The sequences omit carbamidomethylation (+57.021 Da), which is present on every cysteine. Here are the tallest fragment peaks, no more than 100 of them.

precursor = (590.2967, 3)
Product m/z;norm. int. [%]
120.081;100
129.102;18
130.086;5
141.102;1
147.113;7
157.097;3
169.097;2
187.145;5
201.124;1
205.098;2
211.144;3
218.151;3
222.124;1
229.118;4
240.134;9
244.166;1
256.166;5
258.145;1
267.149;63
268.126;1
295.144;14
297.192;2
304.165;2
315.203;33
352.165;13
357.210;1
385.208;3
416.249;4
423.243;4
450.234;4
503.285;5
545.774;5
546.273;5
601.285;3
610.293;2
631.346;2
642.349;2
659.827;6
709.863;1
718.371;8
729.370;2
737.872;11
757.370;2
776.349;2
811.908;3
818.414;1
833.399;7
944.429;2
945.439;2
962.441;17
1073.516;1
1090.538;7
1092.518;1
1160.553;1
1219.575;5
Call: FFGVVEKEDSQSTPAK (secure)
Mods: none | Formula: C79H121N19O27 | Precursor neutral mass: 1767.868 Da | Residues whose order the peaks leave open: none
Fragment assignments: Imm-F = 120.08, y1-H2O = 129.10, y1-NH3 = 130.09, int PA-CO = 141.10, y1 = 147.11, int GV = 157.10, int PA = 169.10, y2-NH3 = 201.12, int FG = 205.10, y2 = 218.15, int VE = 229.12, int EK-H2O = 240.13, int GVV = 256.17, int EK = 258.15, a2 = 267.15, b2 = 295.14, y3-H2O = 297.19, int FGV = 304.17, y3 = 315.20, b3 = 352.17, int GVVE = 385.21, y4 = 416.25, y5 = 503.29, y10++ = 545.77, y10++ isotope = 546.27, y11-H2O++ = 601.29, y11++ = 610.29, y6 = 631.35, y12++ = 659.83, y7 = 718.37, y14++ = 737.87, y8 = 833.40, y9-H2O = 944.43, y9-H2O isotope = 945.44, y9 = 962.44, y10-NH3 = 1073.52, y10 = 1090.54, y11 = 1219.58

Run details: Species: Homo sapiens. Fragment ions were generated by HCD.